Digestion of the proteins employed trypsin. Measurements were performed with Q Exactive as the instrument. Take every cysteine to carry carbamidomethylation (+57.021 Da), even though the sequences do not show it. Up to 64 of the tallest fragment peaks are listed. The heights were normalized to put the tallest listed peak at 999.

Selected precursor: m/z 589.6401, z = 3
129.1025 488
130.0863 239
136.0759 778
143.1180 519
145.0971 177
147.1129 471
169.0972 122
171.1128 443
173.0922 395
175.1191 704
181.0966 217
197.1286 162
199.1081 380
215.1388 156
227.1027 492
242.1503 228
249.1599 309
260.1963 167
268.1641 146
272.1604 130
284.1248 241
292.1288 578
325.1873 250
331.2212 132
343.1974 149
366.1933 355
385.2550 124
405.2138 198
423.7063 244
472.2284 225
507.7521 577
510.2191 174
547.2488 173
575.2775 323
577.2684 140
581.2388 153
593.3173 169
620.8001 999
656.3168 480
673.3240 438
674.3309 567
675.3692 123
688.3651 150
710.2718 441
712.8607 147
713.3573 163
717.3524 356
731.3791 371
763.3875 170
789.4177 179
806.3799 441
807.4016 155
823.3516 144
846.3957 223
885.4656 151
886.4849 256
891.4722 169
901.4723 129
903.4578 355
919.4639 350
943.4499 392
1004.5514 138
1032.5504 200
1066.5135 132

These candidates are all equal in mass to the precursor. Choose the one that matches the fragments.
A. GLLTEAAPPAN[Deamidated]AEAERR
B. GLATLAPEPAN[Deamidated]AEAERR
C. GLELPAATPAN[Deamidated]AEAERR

Chosen: B (GLATLAPEPAN[Deamidated]AEAERR). b and y ions with a match: 8 for A, 13 for B and 8 for C.

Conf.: 99%
Peak labels:
620.8001,y11++
175.1191,y1
507.7521,y9++
143.1180,a2
656.3168,y12++
171.1128,b2
731.3791,y6
366.1933,y6++
325.1873,b4-H2O
423.7063,y7++
284.1248,internal PAN[Deamidated]
242.1503,b3
510.2191,internal PEPAN[Deamidated]
763.3875,y14++
713.3573,y13++ isotope
343.1974,b4
712.8607,y13++
331.2212,y2